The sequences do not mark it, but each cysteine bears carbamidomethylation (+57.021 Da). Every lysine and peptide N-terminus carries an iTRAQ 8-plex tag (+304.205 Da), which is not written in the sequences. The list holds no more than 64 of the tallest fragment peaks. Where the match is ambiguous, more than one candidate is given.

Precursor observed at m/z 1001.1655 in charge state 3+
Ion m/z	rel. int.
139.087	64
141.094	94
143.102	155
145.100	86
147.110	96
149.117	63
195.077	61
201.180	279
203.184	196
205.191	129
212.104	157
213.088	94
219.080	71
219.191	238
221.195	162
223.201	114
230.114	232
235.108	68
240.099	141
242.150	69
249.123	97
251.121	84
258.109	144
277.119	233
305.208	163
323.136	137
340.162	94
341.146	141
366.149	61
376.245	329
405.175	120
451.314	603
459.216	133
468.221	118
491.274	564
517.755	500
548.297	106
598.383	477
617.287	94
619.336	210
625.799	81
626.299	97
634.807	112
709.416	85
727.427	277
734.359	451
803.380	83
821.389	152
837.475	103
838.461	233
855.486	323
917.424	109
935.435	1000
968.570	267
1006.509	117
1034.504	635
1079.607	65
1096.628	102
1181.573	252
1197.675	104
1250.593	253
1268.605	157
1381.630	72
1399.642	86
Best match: ADGAN(deam)SNVFSMFEQTQIQEFK selected as M+1 90%
Modified residues: deamidation on N5 | Molecular formula: C118[13C]14H202N32[15N]2O43S | Bond coverage: 18 of 20 | From protein: MYL2 (MYL2, Q8MHY0) | Species: Sus scrofa
Annotated peaks:
- 451.314: y(1)
- 598.383: y(2)
- 727.427: y(3)
- 855.486: y(4)
- 968.570: y(5)
- 1096.628: y(6)
- 1197.675: y(7)
- 376.245: b(1)
- 491.274: b(2)
- 548.297: b(3)
- 619.336: b(4)
- 734.359: b(5)
- 821.389: b(6)
- 935.435: b(7)
- 1034.504: b(8)
- 1181.573: b(9)
- 1268.605: b(10)
- 1399.642: b(11)
- 709.416: y(3)-H2O
- 837.475: y(4)-H2O
- 838.461: y(4)-NH3
- 1079.607: y(6)-NH3
- 803.380: b(6)-H2O
- 917.424: b(7)-H2O
- 1250.593: b(10)-H2O
- 1381.630: b(11)-H2O
- 1006.509: a(8)
- 212.104: internal QT-H2O
- 219.080: internal SM
- 230.114: internal QT
- 235.108: internal FS
- 240.099: internal EQ-H2O
- 242.150: internal QI
- 249.123: internal FE-CO
- 258.109: internal EQ
- 277.119: internal FE
- 366.149: internal FSM
- 405.175: internal FEQ

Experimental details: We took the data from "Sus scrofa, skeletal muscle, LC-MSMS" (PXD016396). Species of origin: Sus scrofa domesticus. Recorded for this sample: run type: fraction series; strain: Duroc x Landrace x Large White crossbred; material: longissimus dorsi skeletal muscle; multiplexed diets: control (1.31% lysine), lysine deficiency (0.83% lysine), lysine rescue, pooled reference; fraction: 14. The peptides result from digestion with trypsin. Which instrument and fragmentation? Orbitrap Fusion and HCD.